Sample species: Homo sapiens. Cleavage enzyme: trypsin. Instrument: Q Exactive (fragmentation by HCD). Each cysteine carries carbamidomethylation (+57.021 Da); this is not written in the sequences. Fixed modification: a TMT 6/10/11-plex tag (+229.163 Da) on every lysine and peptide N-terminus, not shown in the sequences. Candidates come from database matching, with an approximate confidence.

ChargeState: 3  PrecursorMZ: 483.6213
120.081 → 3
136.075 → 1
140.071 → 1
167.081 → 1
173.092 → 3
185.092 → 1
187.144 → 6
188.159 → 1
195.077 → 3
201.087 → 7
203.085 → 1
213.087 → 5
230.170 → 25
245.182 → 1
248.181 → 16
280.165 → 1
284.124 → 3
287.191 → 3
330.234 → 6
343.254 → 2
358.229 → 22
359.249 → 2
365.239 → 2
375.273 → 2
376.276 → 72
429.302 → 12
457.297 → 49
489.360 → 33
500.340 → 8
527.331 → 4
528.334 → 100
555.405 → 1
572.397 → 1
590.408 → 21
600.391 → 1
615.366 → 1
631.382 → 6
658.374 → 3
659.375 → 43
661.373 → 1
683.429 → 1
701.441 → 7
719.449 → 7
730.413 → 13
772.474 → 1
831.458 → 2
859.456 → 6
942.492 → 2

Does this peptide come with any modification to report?
No modifications to list.

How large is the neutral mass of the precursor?
1447.842 Da, obtained as 3 × (m/z − 1.00728).

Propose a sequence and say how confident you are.
GAVAMAETLK - very high, 99%

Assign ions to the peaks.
[(376.28, "y(1)"), (489.36, "y(2)"), (245.18, "y(2)++"), (590.41, "y(3)"), (719.45, "y(4)"), (287.19, "b(1)"), (358.23, "b(2)"), (457.30, "b(3)"), (528.33, "b(4)"), (659.38, "b(5)"), (730.41, "b(6)"), (859.46, "b(7)"), (359.25, "y(1)-NH3"), (572.40, "y(3)-H2O"), (701.44, "y(4)-H2O"), (772.47, "y(5)-H2O"), (942.49, "b(8)-H2O"), (330.23, "a(2)"), (429.30, "a(3)"), (500.34, "a(4)"), (631.38, "a(5)"), (831.46, "a(7)"), (173.09, "internal AE-CO"), (201.09, "internal AE"), (203.09, "internal AM"), (230.17, "whole tag")]

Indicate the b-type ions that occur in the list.
b1, b2, b3, b4, b5, b6 and b7.

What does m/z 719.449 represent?
Ion y(4) is the peak at m/z 719.449: the last 4 residues (ETLK), charge 1+.

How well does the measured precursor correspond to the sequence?
The mass error is -3.7 ppm, as the calculated m/z is 483.6231.

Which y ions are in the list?
y1, y2, y3 and y4.